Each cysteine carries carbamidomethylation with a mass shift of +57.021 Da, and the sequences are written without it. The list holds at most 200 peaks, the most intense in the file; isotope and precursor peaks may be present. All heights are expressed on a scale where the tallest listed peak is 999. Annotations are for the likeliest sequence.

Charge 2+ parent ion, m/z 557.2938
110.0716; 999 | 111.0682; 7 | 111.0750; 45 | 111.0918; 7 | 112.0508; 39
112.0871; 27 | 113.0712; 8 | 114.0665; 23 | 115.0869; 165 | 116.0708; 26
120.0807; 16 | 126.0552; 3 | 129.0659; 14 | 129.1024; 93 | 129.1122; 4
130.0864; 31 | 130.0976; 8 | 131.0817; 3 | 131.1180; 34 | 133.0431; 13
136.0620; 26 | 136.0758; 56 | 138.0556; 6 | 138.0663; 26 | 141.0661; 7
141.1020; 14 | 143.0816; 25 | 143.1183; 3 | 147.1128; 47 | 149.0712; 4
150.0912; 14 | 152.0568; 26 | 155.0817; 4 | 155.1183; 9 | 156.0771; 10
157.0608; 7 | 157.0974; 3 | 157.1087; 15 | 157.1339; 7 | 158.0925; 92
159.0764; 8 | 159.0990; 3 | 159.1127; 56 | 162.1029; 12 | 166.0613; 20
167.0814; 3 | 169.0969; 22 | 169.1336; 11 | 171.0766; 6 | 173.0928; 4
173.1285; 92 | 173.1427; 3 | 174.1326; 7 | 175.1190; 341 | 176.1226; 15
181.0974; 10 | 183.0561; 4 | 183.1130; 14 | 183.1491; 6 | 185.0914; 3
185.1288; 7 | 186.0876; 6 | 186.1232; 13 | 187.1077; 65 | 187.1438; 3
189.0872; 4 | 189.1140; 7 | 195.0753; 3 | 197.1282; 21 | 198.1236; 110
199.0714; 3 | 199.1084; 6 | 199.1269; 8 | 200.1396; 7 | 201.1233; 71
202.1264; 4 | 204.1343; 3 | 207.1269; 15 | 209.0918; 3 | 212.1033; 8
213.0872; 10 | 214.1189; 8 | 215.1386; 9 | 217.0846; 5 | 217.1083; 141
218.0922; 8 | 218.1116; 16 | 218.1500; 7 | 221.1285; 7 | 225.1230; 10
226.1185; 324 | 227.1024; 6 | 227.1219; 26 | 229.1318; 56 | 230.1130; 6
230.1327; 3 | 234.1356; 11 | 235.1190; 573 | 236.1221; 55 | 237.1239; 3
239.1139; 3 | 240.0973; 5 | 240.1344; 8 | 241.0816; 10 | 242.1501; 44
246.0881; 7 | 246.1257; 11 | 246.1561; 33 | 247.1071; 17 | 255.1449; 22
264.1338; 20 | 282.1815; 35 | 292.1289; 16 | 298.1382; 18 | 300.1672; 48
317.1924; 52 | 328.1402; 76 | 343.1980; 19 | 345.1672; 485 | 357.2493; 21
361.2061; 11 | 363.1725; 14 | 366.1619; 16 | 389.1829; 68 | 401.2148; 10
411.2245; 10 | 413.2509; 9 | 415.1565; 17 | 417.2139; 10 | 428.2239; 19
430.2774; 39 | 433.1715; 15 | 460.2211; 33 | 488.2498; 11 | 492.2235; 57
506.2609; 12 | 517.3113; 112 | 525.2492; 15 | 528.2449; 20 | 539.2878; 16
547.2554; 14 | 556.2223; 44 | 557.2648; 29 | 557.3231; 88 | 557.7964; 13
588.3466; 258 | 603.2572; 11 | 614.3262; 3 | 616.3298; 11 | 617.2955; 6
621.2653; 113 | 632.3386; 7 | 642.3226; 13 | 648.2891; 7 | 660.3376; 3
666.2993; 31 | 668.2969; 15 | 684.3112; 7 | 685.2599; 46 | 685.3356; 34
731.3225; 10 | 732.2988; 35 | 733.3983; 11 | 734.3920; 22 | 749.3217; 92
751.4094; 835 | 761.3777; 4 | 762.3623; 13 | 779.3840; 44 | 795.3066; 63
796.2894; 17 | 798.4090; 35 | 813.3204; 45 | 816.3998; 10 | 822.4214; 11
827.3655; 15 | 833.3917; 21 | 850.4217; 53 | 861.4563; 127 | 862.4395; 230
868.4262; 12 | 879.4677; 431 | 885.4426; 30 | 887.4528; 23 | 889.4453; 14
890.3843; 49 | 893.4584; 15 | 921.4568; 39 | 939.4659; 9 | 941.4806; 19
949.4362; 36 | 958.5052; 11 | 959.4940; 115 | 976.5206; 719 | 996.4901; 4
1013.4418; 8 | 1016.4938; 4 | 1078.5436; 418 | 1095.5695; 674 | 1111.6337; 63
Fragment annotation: 110.0716 is imm. H, 111.0750 is imm. H isotope, 112.0871 is imm. R-NH3, 115.0869 is internal AA-CO, 129.1122 is imm. R, 131.0817 is internal AS-CO, 136.0758 is imm. Y, 141.0661 is internal AS-H2O, 143.0816 is internal AA, 157.1087 is y1-H2O, 157.1339 is internal LA-CO, 158.0925 is y1-NH3, 159.0764 is internal AS, 173.1285 is internal SL-CO, 174.1326 is internal SL-CO isotope, 175.1190 is y1, 176.1226 is y1 isotope, 183.1130 is internal SL-H2O, 185.1288 is internal LA, 198.1236 is internal PQ-CO, 199.1269 is internal PQ-CO isotope, 201.1233 is internal SL, 202.1264 is internal SL isotope, 207.1269 is a2, 217.1083 is b2-H2O, 218.1116 is b2-H2O isotope, 226.1185 is internal PQ, 227.1219 is internal PQ isotope, 229.1318 is y2-NH3, 230.1327 is y2-NH3 isotope, 235.1190 is b2, 236.1221 is b2 isotope, 237.1239 is b2 2nd isotope, 246.1561 is y2, 264.1338 is internal QY-CO, 292.1289 is internal QY, 300.1672 is y3-NH3, 317.1924 is y3, 343.1980 is internal ASLA, 345.1672 is b3-H2O, 389.1829 is internal PQY, 413.2509 is y4-NH3, 430.2774 is y4, 460.2211 is internal PQYA, 517.3113 is y5, 547.2554 is internal PQYAS, 588.3466 is y6, 660.3376 is internal PQYASL, 666.2993 is b6-H2O, 684.3112 is b6, 733.3983 is y7-H2O, 751.4094 is y7, 779.3840 is b7-H2O, 850.4217 is b8-H2O, 861.4563 is y8-H2O, 862.4395 is y8-NH3, 868.4262 is b8, 879.4677 is y8, 921.4568 is b9-H2O, 939.4659 is b9, 958.5052 is y9-H2O, 959.4940 is y9-NH3, 976.5206 is y9
Leading candidate: HPQYASLAAR
Conf.: 0.99
Error: +0.3 ppm; Share of listed intensity explained: 66%; Cleavages seen: 9 of 9; Neutral mass: 1112.573 Da; Residues the ladder does not order: none

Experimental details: Organisms in this study: Spodoptera frugiperda and Trichoplusia ni. Experimental condition: strain: Sf21; material: cells; extract: tryptic peptides, high pH reversed-phase prefractionated; method: MaxQuant Andromeda peak list, HCD FTMS. For digestion, trypsin was used. These are deconvoluted peaks, so an ion of higher charge, the precursor included, can appear at its 1+ m/z.